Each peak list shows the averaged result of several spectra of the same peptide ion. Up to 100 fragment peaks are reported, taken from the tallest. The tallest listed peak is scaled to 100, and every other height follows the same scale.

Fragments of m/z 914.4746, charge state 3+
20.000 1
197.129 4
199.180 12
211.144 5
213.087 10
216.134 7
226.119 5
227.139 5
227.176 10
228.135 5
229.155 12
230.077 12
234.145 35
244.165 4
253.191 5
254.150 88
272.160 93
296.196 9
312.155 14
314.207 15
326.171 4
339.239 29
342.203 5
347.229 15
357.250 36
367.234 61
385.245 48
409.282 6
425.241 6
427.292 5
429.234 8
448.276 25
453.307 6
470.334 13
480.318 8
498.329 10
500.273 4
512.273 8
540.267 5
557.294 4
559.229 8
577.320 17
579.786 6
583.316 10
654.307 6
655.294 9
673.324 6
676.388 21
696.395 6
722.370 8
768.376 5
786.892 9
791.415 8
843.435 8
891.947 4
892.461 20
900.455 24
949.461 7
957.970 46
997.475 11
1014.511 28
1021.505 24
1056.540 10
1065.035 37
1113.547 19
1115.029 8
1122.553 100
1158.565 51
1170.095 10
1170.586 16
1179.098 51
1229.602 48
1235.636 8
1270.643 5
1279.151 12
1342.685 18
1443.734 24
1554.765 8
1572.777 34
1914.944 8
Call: LASLIDTIDNIETLAHETDVETLSK
Estimated probability: 0.99
Formula: C118H197N29O45
Calculated monoisotopic mass: 2740.4018 Da
Matched intensity: 85%
Assigned peaks:
y20²⁺: 1122.553
b3: 272.160
b3-H2O: 254.150
b4-H2O: 367.234
y10: 1158.565
y21²⁺: 1179.098
b4: 385.245
y11: 1229.602
y17²⁺: 957.970
y19²⁺: 1065.035
a4: 357.250
y2: 234.145
y14: 1572.777
y18²⁺: 1014.511
y4: 448.276
y13: 1443.734
y9: 1021.505
y16²⁺: 900.455
y6: 676.388
y8: 892.461
y20-H2O²⁺: 1113.547
y12: 1342.685
y5: 577.320
y21-NH3²⁺: 1170.586
int. SLI: 314.207
y3: 347.229
a5: 470.334
int. LI-CO: 199.180
y23²⁺: 1279.151
int. DN: 230.077
int. LI: 227.176
b5: 498.329
y21-H2O²⁺: 1170.095
y14²⁺: 786.892
int. SLI-H2O: 296.196
y17: 1914.944
y13²⁺: 722.370
y15²⁺: 843.435
b5-H2O: 480.318
y22²⁺: 1235.636
int. SLID: 429.234
y14-H2O: 1554.765
y7: 791.415
y17-NH3²⁺: 949.461
y2-H2O: 216.134
b7-H2O: 696.395
y10²⁺: 579.786
y23-NH3²⁺: 1270.643
int. LID: 342.203
int. NI: 228.135
y16-NH3²⁺: 891.947
a3: 244.165

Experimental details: Sampled organism(s): Escherichia coli. MS2 fragmentation method: HCD.